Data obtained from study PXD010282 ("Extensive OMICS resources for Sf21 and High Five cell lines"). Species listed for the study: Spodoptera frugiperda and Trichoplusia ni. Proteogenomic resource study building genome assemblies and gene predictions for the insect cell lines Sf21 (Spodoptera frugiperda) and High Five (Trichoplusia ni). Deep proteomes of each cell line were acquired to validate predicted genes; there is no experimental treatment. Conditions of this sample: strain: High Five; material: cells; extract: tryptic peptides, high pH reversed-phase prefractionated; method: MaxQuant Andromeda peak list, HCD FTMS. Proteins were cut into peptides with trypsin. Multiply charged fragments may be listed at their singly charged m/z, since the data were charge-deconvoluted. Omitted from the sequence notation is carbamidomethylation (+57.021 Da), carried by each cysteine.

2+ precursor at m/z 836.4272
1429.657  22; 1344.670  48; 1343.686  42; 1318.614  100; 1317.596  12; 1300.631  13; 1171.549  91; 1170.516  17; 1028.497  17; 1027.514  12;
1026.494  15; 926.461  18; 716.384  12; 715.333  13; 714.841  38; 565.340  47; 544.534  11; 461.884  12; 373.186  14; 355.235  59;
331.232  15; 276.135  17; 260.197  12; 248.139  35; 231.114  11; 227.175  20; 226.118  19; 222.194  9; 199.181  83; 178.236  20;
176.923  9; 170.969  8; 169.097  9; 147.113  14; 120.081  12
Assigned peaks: 147.113 (y1 +K), 260.197 (y2 +L), 331.232 (y3 +A), 565.340 (y5 +SF), 1026.494 (y9), 227.175 (b2 +LI), 355.235 (b3 +Q), 199.181 (a2), 120.081 (immonium F)
Leading candidate: LIQFGSTNMDSFALK
Conf.: very strong, 99%
Monoisotopic mass: 1670.8338 Da | Error: +3.6 ppm | Intensity explained: 31% | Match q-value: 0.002 | Protein's organism: Trichoplusia ni | Residues the ladder does not order: F4-S6, T7-D10, S11-F12